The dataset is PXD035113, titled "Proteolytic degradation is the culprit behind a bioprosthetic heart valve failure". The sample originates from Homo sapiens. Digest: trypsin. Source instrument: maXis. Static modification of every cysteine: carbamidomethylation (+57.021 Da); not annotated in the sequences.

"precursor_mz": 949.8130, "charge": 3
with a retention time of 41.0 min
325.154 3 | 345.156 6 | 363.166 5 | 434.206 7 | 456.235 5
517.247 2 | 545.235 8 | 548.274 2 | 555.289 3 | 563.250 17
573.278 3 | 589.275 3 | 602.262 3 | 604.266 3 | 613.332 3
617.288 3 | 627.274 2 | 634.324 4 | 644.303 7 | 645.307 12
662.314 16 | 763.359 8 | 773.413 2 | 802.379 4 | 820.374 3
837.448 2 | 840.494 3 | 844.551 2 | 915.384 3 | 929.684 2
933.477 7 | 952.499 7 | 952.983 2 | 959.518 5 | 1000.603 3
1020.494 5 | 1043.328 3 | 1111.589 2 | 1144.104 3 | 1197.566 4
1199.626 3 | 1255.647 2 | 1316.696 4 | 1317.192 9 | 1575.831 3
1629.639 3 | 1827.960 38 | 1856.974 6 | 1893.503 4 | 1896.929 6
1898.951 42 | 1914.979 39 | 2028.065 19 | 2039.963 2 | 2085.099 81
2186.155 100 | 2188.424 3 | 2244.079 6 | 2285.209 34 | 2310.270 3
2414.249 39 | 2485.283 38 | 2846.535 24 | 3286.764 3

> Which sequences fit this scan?
NTFAEVTGLSPGVTYYFKVFAVSHGR
Certainty: probable

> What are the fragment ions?
345.156 b3-H2O | 363.166 b3 | 434.206 b4 | 456.235 y4 | 545.235 b5-H2O | 555.289 y5 | 563.250 b5 | 634.324 a6 | 644.303 b6-H2O | 662.314 b6 | 763.359 b7 | 773.413 y7 | 802.379 b8-H2O | 820.374 b8 | 837.448 y14²⁺ | 933.477 b9 | 1020.494 b10 | 1255.647 b13-H2O | 1316.696 y24²⁺ | 1317.192 y24²⁺ 13C | 1827.960 y16 | 1914.979 y17 | 2028.065 y18 | 2085.099 y19 | 2186.155 y20 | 2285.209 y21 | 2414.249 y22 | 2485.283 y23

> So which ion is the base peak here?
m/z: 2186.155 | Ion: y20 | Description: the last 20 residues (TGLSPGVTYYFKVFAVSHGR), charge 1+

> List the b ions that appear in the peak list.
b3, b4, b5, b6, b7, b8, b9 and b10.